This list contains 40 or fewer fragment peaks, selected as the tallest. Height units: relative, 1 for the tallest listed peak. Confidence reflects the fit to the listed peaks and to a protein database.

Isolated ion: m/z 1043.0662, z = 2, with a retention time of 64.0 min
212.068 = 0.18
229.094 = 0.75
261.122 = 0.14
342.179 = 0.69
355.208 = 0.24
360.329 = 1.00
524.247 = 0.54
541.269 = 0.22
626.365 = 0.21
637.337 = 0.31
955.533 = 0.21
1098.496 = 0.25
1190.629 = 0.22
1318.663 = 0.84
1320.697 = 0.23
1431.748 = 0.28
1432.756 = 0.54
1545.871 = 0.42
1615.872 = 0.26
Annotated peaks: 355.208 -> y3+ +HAK, 626.365 -> y6+ +SAL, 955.533 -> y9+ +TVE, 1318.663 -> y12+ +EFS, 1431.748 -> y13+ +I, 1615.872 -> y15+ +AL, 229.094 -> b2+ +NN, 342.179 -> b3+ +L, 541.269 -> b5+ +QA, 212.068 -> b2-NH3+, 524.247 -> b5-NH3+, 637.337 -> b6-NH3+
Putative peptide: NNLQALIEFSTVESALHAK
Confidence: confident, 99%
Mods: none; Calculated mass: 2084.0902 Da; Mass error: +13.2 ppm; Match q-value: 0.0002; From protein: RRM domain-containing protein (DDB_G0275365, Q553T2); Taxon: Dictyostelium discoideum; Precursor neutral mass: 2084.118 Da; Order not fixed by the main ion series: E8-S10, T11-E13, S14-L16, H17-K19

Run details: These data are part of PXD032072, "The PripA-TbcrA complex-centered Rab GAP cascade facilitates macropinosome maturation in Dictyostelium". Organism(s): Dictyostelium discoideum. Proteolysis was carried out with trypsin. Setup: Q Exactive, HCD.